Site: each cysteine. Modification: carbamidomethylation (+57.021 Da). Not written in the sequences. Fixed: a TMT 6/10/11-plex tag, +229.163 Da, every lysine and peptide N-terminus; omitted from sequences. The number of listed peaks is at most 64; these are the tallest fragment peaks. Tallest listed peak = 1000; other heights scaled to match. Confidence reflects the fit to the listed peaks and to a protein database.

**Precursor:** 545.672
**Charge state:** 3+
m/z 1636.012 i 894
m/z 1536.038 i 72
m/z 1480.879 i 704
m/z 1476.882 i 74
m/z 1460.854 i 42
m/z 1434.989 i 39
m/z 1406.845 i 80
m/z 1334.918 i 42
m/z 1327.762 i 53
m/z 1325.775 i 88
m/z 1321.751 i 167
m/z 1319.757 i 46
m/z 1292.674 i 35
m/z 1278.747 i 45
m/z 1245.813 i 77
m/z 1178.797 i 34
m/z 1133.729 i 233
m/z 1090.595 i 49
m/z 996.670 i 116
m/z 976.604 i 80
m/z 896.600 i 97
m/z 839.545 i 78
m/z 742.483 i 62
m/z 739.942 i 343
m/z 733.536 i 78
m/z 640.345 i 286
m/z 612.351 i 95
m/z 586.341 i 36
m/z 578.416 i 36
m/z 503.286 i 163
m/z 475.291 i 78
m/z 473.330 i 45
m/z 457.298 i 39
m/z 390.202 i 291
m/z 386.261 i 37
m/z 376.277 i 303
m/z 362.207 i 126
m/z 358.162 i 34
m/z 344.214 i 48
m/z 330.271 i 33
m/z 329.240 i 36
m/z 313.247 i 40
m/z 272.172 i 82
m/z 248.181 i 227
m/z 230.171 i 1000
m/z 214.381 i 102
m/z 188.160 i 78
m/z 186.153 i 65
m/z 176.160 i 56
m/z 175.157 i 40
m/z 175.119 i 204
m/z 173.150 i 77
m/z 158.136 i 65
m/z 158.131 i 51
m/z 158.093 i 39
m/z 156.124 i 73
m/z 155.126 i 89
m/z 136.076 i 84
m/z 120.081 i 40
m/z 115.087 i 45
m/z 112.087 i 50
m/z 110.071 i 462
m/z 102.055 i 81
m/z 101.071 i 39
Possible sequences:
1) CIHVYKK (0.99)
Mods: only the fixed ones
Formula: C67[13C]12H130N15[15N]3O16S
Calculated monoisotopic mass: 1633.9947 Da
Bond coverage: 6 of 6
Source protein: Large ribosomal subunit protein uL14m (MRPL14, Q6P1L8)
Species: Homo sapiens
Neutral mass: 1633.994 Da
Fragment assignments: y1 376.277 | y2 733.536 | y3 896.600 | y6 1245.813 | b1 390.202 | b2 503.286 | b3 640.345 | a1 362.207 | a2 475.291 | a3 612.351 | H immonium 110.071 | Y immonium 136.076 | tag ion 230.171

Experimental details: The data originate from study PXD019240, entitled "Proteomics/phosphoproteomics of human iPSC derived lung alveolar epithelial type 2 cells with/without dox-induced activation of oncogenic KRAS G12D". Material from Homo sapiens was analysed. Experimental condition: strain: iPSC line with NKX2-1 GFP and SFTPC tdTomato reporters; material: iPSC-derived alveolar epithelial type 2 cells; genotype: doxycycline-inducible KRAS G12D in AAVS1; extract: whole proteome; tmt mix: doxycycline vs vehicle. Cleavage enzyme: trypsin. Note that the instrument was Q Exactive HF-X. Processing: isotope clusters collapsed and converted to charge 1; other peaks left as measured.